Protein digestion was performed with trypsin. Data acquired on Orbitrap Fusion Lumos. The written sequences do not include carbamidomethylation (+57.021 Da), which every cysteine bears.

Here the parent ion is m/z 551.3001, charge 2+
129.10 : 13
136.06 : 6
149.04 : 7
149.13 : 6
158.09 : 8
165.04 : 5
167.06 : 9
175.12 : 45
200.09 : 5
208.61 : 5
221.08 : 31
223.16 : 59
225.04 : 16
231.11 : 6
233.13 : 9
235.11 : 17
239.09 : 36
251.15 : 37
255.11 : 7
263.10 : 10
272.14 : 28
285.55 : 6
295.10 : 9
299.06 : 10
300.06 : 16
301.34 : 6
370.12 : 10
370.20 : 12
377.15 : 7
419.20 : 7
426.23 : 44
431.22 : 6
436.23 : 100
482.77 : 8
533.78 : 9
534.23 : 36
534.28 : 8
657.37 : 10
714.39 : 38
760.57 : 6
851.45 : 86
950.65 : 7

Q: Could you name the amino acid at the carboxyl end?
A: Arginine, written R.

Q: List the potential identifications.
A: HIHGGLTPGGR (prob. 99%)

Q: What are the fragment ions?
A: {"y9": 851.45, "a2": 223.16, "y1": 175.12, "y9 2+": 426.23, "y8": 714.39, "b2": 251.15, "y3-NH3": 272.14, "b3-H2O": 370.20, "y7": 657.37, "y1-NH3": 158.09, "y10 2+": 482.77}